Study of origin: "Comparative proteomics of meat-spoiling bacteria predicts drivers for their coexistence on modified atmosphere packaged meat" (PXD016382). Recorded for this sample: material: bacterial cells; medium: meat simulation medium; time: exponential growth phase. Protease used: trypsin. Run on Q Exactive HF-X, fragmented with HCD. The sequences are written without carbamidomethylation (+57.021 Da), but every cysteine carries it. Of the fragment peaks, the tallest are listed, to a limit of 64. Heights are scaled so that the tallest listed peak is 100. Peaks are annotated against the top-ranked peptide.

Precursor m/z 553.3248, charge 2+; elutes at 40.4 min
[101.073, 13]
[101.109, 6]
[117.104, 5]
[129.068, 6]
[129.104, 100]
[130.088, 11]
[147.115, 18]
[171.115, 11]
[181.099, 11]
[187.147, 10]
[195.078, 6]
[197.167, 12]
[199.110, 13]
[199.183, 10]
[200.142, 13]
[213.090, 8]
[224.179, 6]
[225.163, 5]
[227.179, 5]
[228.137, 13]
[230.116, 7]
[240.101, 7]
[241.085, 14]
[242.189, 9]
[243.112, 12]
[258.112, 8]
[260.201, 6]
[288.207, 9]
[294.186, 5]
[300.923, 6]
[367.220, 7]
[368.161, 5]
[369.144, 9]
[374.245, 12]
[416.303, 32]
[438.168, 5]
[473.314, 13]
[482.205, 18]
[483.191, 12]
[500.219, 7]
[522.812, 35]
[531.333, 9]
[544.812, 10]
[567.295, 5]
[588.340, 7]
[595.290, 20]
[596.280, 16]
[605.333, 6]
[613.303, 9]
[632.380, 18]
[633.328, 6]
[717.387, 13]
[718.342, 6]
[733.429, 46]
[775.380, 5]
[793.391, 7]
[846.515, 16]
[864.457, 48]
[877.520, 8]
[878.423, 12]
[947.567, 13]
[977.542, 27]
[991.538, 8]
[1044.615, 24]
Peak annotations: 147.12 y1 +K; 260.20 y2 +I; 374.25 y3 +N; 473.31 y4 +V; 588.34 y5 +D; 717.39 y6 +E; 864.46 y7 +F; 977.54 y8 +L; 242.19 b2 +KL; 633.33 b5 +FED; 129.10 y1-18; 130.09 y1-17; 224.18 b2-18; 225.16 b2-17; 101.11 a1; 605.33 a5; 544.81 p-17^2
Hits:
- KLFEDVNIK | high
PTMs: none; Formula: C51H84N12O15; Mass error: +15.5 ppm; Bonds covered: 8 of 8; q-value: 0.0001; From protein: ABC-F family ATPase (CKN69_04110, A0A2R7ZUQ6); Protein positions: 15-23; Protein's organism: Carnobacterium divergens; Precursor neutral mass: 1104.635 Da; Order not shown by the fragments: none
Probably mixed in: QEQNIPTITTDLRK [z=3] - 258.11 b2; 416.30 y3; 500.22 b4; 531.33 y4; 613.30 b5; 632.38 y5; 733.43 y6; 846.52 y7; 947.57 y8; 1044.62 y9